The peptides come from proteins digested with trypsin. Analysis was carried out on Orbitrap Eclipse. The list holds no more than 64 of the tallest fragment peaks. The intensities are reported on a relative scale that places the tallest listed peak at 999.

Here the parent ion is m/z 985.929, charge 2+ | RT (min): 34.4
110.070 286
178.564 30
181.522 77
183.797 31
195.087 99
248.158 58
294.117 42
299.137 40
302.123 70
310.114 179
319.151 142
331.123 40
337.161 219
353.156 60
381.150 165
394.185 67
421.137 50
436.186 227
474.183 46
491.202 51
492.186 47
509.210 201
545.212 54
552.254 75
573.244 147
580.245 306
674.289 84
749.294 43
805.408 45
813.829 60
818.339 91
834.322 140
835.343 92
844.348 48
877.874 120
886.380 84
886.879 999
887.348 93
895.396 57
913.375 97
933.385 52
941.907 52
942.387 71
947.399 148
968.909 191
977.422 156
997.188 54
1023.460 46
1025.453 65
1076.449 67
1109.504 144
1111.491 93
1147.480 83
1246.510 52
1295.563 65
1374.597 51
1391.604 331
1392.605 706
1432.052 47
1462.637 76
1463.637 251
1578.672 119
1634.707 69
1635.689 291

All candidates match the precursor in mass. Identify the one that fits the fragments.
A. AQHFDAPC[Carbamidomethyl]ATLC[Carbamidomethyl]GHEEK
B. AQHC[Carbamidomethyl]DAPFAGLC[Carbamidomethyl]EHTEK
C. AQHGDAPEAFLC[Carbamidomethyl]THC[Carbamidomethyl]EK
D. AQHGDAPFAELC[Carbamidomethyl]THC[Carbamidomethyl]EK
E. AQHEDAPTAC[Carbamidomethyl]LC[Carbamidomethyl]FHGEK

It's D: AQHGDAPFAELC[Carbamidomethyl]THC[Carbamidomethyl]EK. b and y ions that find a matching peak: 3 for A, 3 for B, 13 for C, 16 for D and 3 for E.

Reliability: 0.99
What each peak is:
m/z 436.186: y3
m/z 573.244: y4
m/z 674.289: y5
m/z 834.322: y6
m/z 947.399: y7
m/z 1076.449: y8
m/z 1147.480: y9
m/z 1391.604: y11
m/z 1462.637: y12
m/z 1634.707: y14
m/z 886.380: y15^2
m/z 337.161: b3
m/z 394.185: b4
m/z 509.210: b5
m/z 580.245: b6
m/z 895.396: b9
m/z 877.874: y15-NH3^2
m/z 319.151: b3-H2O
m/z 491.202: b5-H2O
m/z 492.186: b5-NH3
m/z 552.254: a6
m/z 977.422: precursor-NH3^2
m/z 310.114: internal-HGD
m/z 381.150: internal-HGDA
m/z 110.070: imm(H)